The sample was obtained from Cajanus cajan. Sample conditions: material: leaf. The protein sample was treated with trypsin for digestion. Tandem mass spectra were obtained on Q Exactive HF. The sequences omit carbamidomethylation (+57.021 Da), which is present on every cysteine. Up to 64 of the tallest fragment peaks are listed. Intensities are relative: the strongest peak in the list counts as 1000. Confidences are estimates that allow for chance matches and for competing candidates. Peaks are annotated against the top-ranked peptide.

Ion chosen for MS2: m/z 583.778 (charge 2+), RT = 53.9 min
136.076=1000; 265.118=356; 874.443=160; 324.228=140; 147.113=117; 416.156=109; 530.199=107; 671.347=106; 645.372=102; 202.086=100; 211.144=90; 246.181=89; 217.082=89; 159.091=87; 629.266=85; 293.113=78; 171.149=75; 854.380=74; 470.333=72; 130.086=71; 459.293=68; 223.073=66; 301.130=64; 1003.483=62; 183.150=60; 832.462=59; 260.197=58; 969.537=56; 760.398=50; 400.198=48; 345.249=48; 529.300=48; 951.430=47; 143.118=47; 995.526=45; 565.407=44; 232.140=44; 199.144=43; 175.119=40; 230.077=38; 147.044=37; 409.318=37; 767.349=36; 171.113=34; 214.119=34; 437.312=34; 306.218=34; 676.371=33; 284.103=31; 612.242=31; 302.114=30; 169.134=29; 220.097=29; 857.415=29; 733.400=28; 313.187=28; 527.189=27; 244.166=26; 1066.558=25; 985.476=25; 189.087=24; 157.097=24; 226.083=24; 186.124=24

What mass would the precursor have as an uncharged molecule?
1165.541 Da. Working: subtract the proton mass 1.00728 from the m/z, then multiply by 2.

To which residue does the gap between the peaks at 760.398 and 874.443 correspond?
The peaks are 114.045 apart, matching asparagine (N) with residue mass 114.043.

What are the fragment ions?
y1-NH3	130.086
imm. Y	136.076
y1	147.113
imm. W	159.091
internal VV-CO	171.149
internal NV-CO	186.124
internal VV	199.144
internal NV	214.119
internal ND	230.077
y2	246.181
a2	265.118
b2	293.113
internal WN	301.130
internal DW	302.114
internal NVV	313.187
y3	345.249
internal WNV	400.198
internal NDW	416.156
y4	459.293
internal NDWN	530.199
y5	645.372
y6	760.398
y7-NH3	857.415
y7	874.443
y8-H2O	985.476
y8	1003.483

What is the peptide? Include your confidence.
YENDWNVVK (high, 99%)

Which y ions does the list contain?
y1, y2, y3, y4, y5, y6, y7 and y8.

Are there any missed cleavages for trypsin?
Count: 0.

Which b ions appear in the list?
b2.